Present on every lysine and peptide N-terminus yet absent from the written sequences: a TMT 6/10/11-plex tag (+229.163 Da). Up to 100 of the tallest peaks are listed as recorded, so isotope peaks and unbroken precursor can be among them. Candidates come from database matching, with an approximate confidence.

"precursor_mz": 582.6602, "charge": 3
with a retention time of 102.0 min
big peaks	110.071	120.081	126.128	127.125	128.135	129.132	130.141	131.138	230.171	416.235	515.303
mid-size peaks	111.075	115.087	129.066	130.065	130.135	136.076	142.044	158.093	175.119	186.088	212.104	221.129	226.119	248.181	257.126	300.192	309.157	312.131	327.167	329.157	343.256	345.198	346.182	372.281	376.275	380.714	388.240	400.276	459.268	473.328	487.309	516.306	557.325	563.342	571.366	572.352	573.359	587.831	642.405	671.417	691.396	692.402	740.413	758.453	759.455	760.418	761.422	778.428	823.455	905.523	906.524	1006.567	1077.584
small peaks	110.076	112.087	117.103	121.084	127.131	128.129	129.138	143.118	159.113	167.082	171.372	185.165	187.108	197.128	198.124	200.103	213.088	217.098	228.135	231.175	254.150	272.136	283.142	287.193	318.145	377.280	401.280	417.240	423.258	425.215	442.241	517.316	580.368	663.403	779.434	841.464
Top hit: DAVPQTFSVLIGNR (probable)
Mods: only the fixed ones
Calculated mass: 1744.9675 Da
Precursor mass error: -5.0 ppm
Explained intensity: 67%
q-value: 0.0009
Neutral mass: 1744.959 Da
Order taken from the database: P4-Q5, G12-N13
Labelled peaks:
- imm. R-NH3, 112.09
- imm. F, 120.08
- imm. F+i, 121.08
- tag reporter, 126.13
- tag reporter, 127.13
- tag reporter, 127.13
- tag reporter, 128.13
- tag reporter, 128.14
- tag reporter, 129.13
- tag reporter, 129.14
- tag reporter, 130.14
- tag reporter, 130.14
- tag reporter, 131.14
- y1-NH3, 158.09
- internal SV-CO, 159.11
- y1, 175.12
- internal SV, 187.11
- internal VP, 197.13
- internal PQ-CO, 198.12
- internal PQ, 226.12
- intact tag, 230.17
- intact tag+i, 231.18
- y2-NH3, 272.14
- internal SVL, 300.19
- internal PQT-H2O, 309.16
- internal PQT, 327.17
- y3-NH3, 329.16
- b1, 345.20
- y3, 346.18
- a2, 388.24
- b2, 416.24
- b2+i, 417.24
- y4-NH3, 442.24
- y4, 459.27
- a3, 487.31
- b3, 515.30
- b3+i, 516.31
- y5, 572.35
- y5+i, 573.36
- y6, 671.42
- b5, 740.41
- y7, 758.45
- y7+i, 759.46
- b6-H2O, 823.46
- b6, 841.46
- y8, 905.52
- y8+i, 906.52
- y9, 1006.57

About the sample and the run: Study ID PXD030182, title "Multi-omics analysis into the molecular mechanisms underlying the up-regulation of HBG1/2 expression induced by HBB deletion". This sample is of Homo sapiens origin. Digestion was done with trypsin. MS/MS on LTQ Orbitrap, fragmentation by HCD.